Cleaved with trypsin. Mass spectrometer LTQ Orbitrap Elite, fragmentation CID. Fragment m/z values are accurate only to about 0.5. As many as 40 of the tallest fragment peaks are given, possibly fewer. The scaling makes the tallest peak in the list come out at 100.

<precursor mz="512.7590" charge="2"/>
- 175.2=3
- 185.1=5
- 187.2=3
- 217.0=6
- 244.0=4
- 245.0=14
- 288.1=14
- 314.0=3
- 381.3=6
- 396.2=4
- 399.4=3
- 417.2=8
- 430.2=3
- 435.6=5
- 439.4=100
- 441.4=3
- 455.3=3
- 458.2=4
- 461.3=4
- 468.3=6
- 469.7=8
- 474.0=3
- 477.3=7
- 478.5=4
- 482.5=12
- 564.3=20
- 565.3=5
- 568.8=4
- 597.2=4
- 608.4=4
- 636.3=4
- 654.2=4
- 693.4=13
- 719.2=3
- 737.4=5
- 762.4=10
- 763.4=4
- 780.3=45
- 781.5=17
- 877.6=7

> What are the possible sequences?
FPSEFELR
Reliability: 0.99

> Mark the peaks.
175.2: y1
217.0: a2
245.0: b2
288.1: y2
314.0: b3-H2O
417.2: y3
439.4: y7++
461.3: b4
564.3: y4
565.3: y4 isotope
608.4: b5
693.4: y5
719.2: b6-H2O
737.4: b6
762.4: y6-H2O
780.3: y6
781.5: y6 isotope
877.6: y7

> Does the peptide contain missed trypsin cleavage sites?
No.

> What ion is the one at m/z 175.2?
That's y1 at m/z 175.2, in other words the last residue (R), charge 1+.

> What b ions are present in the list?
b2, b4, b5 and b6.